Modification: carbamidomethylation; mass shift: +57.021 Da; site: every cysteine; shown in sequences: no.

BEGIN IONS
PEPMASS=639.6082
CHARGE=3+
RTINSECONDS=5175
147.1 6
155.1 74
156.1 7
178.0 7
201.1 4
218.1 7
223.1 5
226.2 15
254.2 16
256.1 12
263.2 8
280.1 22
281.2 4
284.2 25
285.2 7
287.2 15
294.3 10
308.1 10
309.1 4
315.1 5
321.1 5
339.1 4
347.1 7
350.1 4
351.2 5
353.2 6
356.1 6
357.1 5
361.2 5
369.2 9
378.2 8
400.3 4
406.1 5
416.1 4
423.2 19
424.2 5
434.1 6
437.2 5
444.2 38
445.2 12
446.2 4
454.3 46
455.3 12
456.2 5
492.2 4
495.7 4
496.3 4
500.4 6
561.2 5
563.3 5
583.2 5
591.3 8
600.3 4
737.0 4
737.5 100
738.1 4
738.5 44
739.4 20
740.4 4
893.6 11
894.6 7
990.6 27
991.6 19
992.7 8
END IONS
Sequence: GCCFDSSIPGVPWCFK - confident
Mods: only the fixed ones | Formula: C85H121N21O24S3 | Mass error: -1.4 ppm | Bonds covered: 9 of 15 | Order not shown by the fragments: G1-C2, D5-I8, G10-V11, P12-W13
Explained peaks: 737.5: y5 | 454.3: y3 | 990.6: y8 | 991.6: y8 13C | 455.3: y3 13C | 893.6: y7 | 294.3: y2 | 369.2: y5^2+ | 263.2: b4^2+ | 378.2: b3 | 218.1: b2 | 894.6: y7 13C | 147.1: y1 | 437.2: y3-17 | 495.7: y8^2+ | 350.1: a3

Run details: Enzyme: trypsin. Which fragmentation method? HCD. Fragment tolerance: 0.5 m/z.